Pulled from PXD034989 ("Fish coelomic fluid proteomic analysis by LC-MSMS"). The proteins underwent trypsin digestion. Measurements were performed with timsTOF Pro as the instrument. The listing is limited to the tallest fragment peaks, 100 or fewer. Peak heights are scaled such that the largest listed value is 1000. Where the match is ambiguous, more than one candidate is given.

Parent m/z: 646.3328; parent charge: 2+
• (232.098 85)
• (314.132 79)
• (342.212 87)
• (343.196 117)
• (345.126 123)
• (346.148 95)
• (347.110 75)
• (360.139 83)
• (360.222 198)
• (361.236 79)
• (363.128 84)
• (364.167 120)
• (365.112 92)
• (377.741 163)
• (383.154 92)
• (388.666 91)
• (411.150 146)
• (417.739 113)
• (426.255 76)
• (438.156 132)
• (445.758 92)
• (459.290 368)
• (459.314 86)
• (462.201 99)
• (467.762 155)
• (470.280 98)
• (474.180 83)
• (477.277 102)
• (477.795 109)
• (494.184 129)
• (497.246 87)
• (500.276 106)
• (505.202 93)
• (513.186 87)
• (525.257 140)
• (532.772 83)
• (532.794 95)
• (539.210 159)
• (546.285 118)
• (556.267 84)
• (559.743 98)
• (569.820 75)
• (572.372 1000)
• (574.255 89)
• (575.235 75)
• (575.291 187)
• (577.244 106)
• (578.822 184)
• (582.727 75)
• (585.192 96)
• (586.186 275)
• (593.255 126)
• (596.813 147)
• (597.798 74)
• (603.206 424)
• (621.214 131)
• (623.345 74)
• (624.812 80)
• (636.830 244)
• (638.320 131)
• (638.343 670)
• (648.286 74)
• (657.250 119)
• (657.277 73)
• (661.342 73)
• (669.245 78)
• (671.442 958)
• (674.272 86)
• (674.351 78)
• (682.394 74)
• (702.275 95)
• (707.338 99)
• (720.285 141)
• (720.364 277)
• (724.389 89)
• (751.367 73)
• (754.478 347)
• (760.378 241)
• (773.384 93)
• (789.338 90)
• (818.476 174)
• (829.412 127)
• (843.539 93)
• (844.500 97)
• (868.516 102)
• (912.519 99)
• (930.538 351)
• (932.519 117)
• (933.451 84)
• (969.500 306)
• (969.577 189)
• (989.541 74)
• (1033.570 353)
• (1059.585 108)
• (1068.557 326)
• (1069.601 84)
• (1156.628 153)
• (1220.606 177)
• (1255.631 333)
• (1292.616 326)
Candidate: EETNM[Oxidation]VIVNVK
Confidence in the match: 0.99
Modified residues: oxidation on M5
Molecular formula: C54H94N14O20S
Theoretical neutral mass: 1290.6490 Da
Precursor mass error: +1.6 ppm
Share of listed intensity explained: 31%
Backbone bonds with an ion: 7 of 10
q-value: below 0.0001
From protein: Alpha-2-macroglobulin (LOC106580937, A0ABM3DLD8)
Position in protein: 1381-1391
Residues the ladder does not order: N9-K11
Assignments: 342.212 y3-H2O+; 343.196 y3-NH3+; 360.139 b3+; 360.222 y3+; 459.290 y4+; 462.201 internal TNM[Oxidation]V; 474.180 b4+; 572.372 y5+; 603.206 b5-H2O+; 621.214 b5+; 671.442 y6+; 702.275 b6-H2O+; 720.285 b6+; 754.478 y7-CH4SO+; 818.476 y7+; 868.516 y8-CH4SO+; 932.519 y8+; 1033.570 y9+